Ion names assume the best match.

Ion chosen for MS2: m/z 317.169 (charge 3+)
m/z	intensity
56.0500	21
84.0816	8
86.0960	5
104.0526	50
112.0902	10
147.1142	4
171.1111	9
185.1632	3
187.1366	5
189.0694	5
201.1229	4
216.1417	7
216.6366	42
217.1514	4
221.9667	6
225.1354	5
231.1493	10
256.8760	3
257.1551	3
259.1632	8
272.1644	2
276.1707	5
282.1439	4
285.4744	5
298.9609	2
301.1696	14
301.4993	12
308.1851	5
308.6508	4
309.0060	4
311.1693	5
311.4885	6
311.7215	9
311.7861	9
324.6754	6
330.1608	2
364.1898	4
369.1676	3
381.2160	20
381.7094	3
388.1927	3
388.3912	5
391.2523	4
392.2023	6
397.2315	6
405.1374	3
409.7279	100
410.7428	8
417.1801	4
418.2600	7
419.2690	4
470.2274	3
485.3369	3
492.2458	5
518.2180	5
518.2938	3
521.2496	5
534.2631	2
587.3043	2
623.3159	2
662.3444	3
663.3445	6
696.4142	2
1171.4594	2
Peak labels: y3 2+ +TRR at 216.64 | y5 2+ +TD at 324.68 | y6 2+ +L at 381.22 | y7 2+ +G at 409.73 | b2 +MG at 189.07 | b7 2+ at 388.19 | prec-NH3 3+ at 311.49 | internal-GL at 171.11 | Imm-L/I at 86.10 | Imm-M at 104.05
Candidates, best first:
- MGLTDTRR (95%)
Mods: none
Share of listed intensity explained: 46%
Cleavages seen: 5 of 7
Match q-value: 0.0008
Observed mass: 948.485 Da
Order not shown by the fragments: T4-D5, T6-R7

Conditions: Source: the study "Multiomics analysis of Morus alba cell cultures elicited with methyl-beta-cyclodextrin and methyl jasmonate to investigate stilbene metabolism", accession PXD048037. The sample derives from Morus alba. The sample: material: suspension culture cells; extract: total protein, phenol extraction, tryptic digest; treatment: control (unelicited); time: 24 h. Proteins were subjected to digestion with trypsin. MS/MS on 6550 iFunnel Q-TOF LC/MS, fragmentation by CID.